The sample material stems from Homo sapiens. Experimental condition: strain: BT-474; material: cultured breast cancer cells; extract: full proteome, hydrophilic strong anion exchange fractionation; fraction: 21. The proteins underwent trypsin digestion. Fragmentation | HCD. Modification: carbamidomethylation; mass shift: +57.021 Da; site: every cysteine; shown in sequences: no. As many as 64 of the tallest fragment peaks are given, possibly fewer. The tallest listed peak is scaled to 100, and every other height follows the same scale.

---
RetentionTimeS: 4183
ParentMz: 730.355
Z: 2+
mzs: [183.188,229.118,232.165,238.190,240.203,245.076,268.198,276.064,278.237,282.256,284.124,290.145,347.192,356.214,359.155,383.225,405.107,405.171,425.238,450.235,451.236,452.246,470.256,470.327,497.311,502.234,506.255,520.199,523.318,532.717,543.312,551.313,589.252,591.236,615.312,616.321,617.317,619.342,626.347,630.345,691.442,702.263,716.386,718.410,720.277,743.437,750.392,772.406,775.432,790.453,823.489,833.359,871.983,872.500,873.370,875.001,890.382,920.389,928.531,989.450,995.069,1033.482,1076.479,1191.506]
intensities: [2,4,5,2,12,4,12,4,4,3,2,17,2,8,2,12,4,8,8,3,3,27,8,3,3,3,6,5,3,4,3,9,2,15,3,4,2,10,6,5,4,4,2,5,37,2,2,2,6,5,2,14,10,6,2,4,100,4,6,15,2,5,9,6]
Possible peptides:
1. (+42.01)-ILDSVGIEADDDR: 0.90
Modified residues: acetylation on the N-terminus
Formula: C60H98N16O26
Theoretical neutral mass: 1458.6838 Da
Intensity explained: 49%
Bonds covered: 10 of 12
From protein: Large ribosomal subunit protein P2 (RPLP2, P05387)
Position in protein: 26-38
Species: Homo sapiens
Observed mass: 1458.695 Da
Fragment matches:
- internal LD, 229.118
- y2, 290.145
- a3, 356.214
- internal DSVG, 359.155
- y3, 405.171
- y4, 520.199
- y5, 591.236
- y6-H2O, 702.263
- y6, 720.277
- y7, 833.359
- y8, 890.382
- y9, 989.450
- y10, 1076.479
- y11, 1191.506